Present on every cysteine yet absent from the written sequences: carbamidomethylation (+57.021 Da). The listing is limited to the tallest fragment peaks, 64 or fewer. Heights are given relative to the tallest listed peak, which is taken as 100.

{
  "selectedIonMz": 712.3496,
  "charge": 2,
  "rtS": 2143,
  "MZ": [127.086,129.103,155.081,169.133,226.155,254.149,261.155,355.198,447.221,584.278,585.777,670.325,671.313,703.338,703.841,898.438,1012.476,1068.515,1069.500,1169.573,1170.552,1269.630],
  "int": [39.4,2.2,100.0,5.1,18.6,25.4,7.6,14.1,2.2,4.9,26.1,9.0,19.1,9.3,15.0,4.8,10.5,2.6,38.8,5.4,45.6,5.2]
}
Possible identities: {"GPVTGNNISHAN[+0.9840]NK": "75%", "GPVTGNNISHANN[+0.9840]K": "15%"}
Positional isomers that this scan does not fully resolve.
Protein: Large ribosomal subunit protein bL28 (rpmB, Q88C99)
Protein's organism: Pseudomonas putida
Observed mass: 1422.685 Da
Identified fragments (best match):
127.086,a2
129.103,y1-H2O
155.081,b2
226.155,a3
254.149,b3
261.155,y2
355.198,b4
447.221,y4
584.278,y5
585.777,y11 2+
671.313,y6
703.338,prec-H2O 2+
703.841,prec-NH3 2+
898.438,y8
1012.476,y9
1069.500,y10
1170.552,y11
1269.630,y12

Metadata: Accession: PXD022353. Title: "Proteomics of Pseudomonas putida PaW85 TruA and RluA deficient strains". The sample was taken from Pseudomonas putida KT2440. Conditions of this sample: strain: PaW85 (KT2440 isogenic); material: whole cells; genotype: rluA deletion; medium: M9 glucose + casamino acids; time: mid-log phase. Proteins were proteolysed with trypsin. Tandem mass spectra were obtained on LTQ Orbitrap XL.